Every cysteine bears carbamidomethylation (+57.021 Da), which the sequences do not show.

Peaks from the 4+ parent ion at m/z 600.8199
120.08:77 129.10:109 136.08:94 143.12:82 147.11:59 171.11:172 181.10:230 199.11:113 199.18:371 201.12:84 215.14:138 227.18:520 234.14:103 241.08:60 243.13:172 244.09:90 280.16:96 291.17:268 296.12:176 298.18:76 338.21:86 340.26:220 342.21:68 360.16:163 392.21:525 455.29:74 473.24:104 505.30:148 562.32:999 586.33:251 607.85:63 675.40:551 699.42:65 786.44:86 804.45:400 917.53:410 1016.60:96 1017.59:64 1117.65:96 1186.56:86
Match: ILLMDLNEEDPTVLELGITGSK
Confidence: very high, 99%
Other contenders: none close
Molecular formula: C105H178N24O37S
Precursor error: -0.0 ppm
Intensity explained: 93%
Bonds covered: 15 of 21
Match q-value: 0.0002
From protein: Serum paraoxonase/arylesterase 1 (PON1, P27169)
Measured neutral mass: 2399.250 Da
Residues the ladder does not order: M4-D5, L6-D10
Ions assigned: y1-H2O = 129.10; LG-CO internal = 143.12; y1 = 147.11; LG internal = 171.11; PT-H2O internal = 181.10; PT internal = 199.11; a2 = 199.18; TV internal = 201.12; IT internal = 215.14; b2 = 227.18; y2 = 234.14; LE internal = 243.13; NE internal = 244.09; PTV-H2O internal = 280.16; y3 = 291.17; PTV internal = 298.18; y7 2+ = 338.21; b3 = 340.26; VLE internal = 342.21; LMD internal = 360.16; y4 = 392.21; VLEL internal = 455.29; LLMD internal = 473.24; y5 = 505.30; y6 = 562.32; b5 = 586.33; y12 2+ = 607.85; y7 = 675.40; y8-H2O = 786.44; y8 = 804.45; y9 = 917.53; y10 = 1016.60; y11 = 1117.65; b10 = 1186.56

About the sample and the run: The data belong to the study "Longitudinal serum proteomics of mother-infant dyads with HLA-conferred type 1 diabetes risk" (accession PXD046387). Source species: Homo sapiens. Experimental condition: material: serum; clinical group: HLA-conferred type 1 diabetes risk; time: time of delivery. Peptides were generated by digestion with trypsin. Mass spectrometer Q Exactive HF, fragmentation HCD.